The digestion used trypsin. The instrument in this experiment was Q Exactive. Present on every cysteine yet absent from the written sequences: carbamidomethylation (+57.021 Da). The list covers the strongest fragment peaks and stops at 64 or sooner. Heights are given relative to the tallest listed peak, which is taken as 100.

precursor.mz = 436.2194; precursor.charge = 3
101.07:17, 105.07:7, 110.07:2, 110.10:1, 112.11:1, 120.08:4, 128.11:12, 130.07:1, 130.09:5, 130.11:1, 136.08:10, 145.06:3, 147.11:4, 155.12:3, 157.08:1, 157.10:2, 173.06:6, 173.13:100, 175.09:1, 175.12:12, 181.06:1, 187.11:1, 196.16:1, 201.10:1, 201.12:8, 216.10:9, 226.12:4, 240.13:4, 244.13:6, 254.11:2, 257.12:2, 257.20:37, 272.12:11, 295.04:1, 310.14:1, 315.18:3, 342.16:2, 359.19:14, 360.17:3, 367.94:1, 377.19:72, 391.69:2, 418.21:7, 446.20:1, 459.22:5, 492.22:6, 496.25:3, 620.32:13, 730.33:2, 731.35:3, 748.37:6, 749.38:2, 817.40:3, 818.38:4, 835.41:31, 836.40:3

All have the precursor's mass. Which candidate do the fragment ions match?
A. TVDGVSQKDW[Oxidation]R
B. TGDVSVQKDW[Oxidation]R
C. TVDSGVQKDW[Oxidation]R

Option A. Compare the matched b and y ions: 9 for A, 5 for B and 7 for C.

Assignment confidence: 90%
Fragment ions: 175.12 (y1+), 377.19 (y2+), 492.22 (y3+), 620.32 (y4+), 748.37 (y5+), 835.41 (y6+), 418.21 (y6++), 496.25 (y8++), 201.12 (b2+), 359.19 (y2-H2O+), 360.17 (y2-NH3+), 731.35 (y5-NH3+), 817.40 (y6-H2O+), 818.38 (y6-NH3+), 459.22 (y7-NH3++), 173.13 (a2+), 145.06 (int. DG-CO), 157.10 (int. GV), 173.06 (int. DG), 187.11 (int. VS), 216.10 (int. SQ), 244.13 (int. KD), 272.12 (int. VDG), 446.20 (int. KDW[Oxidation])